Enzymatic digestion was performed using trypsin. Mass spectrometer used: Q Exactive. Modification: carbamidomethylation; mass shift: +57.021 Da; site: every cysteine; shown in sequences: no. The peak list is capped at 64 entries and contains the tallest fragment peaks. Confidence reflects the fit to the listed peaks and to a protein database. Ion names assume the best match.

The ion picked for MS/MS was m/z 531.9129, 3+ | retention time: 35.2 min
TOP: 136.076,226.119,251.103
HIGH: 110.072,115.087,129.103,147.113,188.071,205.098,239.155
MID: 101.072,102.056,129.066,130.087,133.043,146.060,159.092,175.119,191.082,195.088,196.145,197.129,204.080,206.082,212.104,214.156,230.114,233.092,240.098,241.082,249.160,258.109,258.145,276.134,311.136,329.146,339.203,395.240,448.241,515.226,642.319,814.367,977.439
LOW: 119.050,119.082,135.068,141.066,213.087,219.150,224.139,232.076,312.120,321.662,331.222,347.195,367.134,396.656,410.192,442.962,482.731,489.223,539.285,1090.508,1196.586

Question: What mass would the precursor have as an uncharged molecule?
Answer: By the relation M = (m/z − 1.00728) × 3, M is 1592.717 Da.

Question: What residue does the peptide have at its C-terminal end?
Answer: Lysine (K).

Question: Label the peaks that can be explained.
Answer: y1 147.113, y3 347.195, y4 448.241, y6 642.319, y6^2 321.662, y8 814.367, y9 977.439, y9^2 489.223, y10 1090.508, y1-H2O 129.103, y1-NH3 130.087, y2-H2O 258.145, a2 251.103, internal PQL 339.203, internal GDGH 367.134, immonium Q 101.072, immonium E 102.056, immonium H 110.072, immonium Y 136.076

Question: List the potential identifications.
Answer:
- DYPQLYGDGHTAEK (confidence 99%)

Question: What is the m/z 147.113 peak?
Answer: At m/z 147.113 the ion is y1, which denotes the last residue (K), charge 1+.

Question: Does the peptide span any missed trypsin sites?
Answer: No missed cleavages.

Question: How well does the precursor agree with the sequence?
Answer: Calculated m/z: 531.9108; error: +3.9 ppm.